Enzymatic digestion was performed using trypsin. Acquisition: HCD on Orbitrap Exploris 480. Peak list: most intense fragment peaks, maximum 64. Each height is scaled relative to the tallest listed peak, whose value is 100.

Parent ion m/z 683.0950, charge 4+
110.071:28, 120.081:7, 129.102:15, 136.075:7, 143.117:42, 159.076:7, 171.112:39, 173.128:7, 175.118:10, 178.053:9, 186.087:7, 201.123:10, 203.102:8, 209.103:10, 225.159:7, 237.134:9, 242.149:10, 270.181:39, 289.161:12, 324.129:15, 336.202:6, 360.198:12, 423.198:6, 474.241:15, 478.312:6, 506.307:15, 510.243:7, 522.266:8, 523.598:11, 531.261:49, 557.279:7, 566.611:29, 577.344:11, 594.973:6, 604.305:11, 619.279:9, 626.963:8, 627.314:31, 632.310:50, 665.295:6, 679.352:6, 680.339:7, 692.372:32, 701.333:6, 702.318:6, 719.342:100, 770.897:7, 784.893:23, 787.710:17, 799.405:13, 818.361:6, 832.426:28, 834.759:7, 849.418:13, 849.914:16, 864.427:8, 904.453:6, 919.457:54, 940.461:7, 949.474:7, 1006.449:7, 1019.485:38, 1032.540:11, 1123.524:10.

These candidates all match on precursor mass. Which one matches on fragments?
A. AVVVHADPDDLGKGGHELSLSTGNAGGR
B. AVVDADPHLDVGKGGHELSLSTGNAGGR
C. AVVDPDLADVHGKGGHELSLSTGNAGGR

AVVVHADPDDLGKGGHELSLSTGNAGGR, listed as A. Count of matched b and y ions: 27 for A, 20 for B and 20 for C.

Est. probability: 99%
Ion assignments:
  719.342 y8
  919.457 y10
  632.310 y7
  531.261 y6
  143.117 a2
  171.112 b2
  270.181 b3
  1019.485 b10
  692.372 b7
  566.611 b17 3+
  832.426 y9
  110.071 imm H
  784.893 b16 2+
  787.710 y24 3+
  849.914 b17 2+ 13C
  474.241 y5
  506.307 b5
  324.129 int. HAD
  849.418 b17 2+
  799.405 y17 2+
  289.161 y3
  360.198 y4
  523.598 b16 3+
  1032.540 y11
  604.305 b18 3+
  577.344 b6
  209.103 int. HA
  175.118 y1
  201.123 int. LS
  237.134 int. VH
  510.243 b10 2+
  940.461 b19-H2O 2+
  186.087 int. NA
  173.128 int. LS-CO
  949.474 b19 2+
  770.897 y16 2+
  159.076 int. TG
  423.198 int. VHAD
  904.453 b9
  336.202 int. VVH
  702.318 y8-NH3
  478.312 a5
  701.333 y8-H2O